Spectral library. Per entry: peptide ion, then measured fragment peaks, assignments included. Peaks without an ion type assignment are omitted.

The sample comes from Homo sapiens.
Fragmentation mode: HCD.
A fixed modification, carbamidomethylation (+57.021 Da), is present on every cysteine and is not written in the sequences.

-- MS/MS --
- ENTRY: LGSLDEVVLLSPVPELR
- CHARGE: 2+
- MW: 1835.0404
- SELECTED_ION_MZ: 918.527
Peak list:
797.4506	1.00 = y7
1023.6207	0.69 = y9
1122.6903	0.69 = y10
910.5351	0.67 = y8
710.4194	0.58 = y6
288.2033	0.40 = y2
1221.7633	0.19 = y11
514.2986	0.18 = y4
813.4309	0.17 = b8
175.1188	0.16 = y1
714.3646	0.14 = b7
1465.8159	0.13 = y13
258.1445	0.13 = b3
696.3553	0.13 = b7-H2O
926.5162	0.10 = b9
344.1454	0.10 = DEV internal
795.4236	0.10 = b8-H2O
373.1711	0.10 = GSLD internal
486.2563	0.09 = b5
1350.7904	0.08 = y12
229.1178	0.08 = LD internal
597.2881	0.07 = b6-H2O
240.1336	0.07 = b3-H2O
468.2472	0.05 = b5-H2O
201.1232	0.04 = SL internal
P(correct): 99%

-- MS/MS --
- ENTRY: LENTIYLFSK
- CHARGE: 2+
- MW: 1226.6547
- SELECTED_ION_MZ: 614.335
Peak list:
86.0971	1.00 = immonium L/I
215.1392	0.41 = a2
136.0759	0.23 = immonium Y
243.1340	0.23 = b2
657.3603	0.19 = y5
985.5349	0.17 = y8
102.0554	0.15 = immonium E
329.1824	0.15 = y5²⁺
120.0813	0.14 = immonium F
381.2138	0.12 = y3
357.1767	0.10 = b3
494.2982	0.08 = y4
770.4479	0.08 = y6
147.1128	0.08 = y1
234.1454	0.07 = y2
129.1024	0.06 = y1-H2O
440.2161	0.06 = b4-H2O
216.0982	0.05 = NT internal
968.5095	0.04 = y8-NH3
130.0865	0.04 = y1-NH3
492.2440	0.04 = NTIY internal
605.3277	0.03 = precursor-H2O²⁺
277.1550	0.03 = IY internal
458.2253	0.03 = b4
244.0930	0.03 = EN internal
1097.5541	0.03 = y9-NH3
87.0560	0.03 = immonium N
1096.5605	0.03 = y9-H2O
P(correct): 99%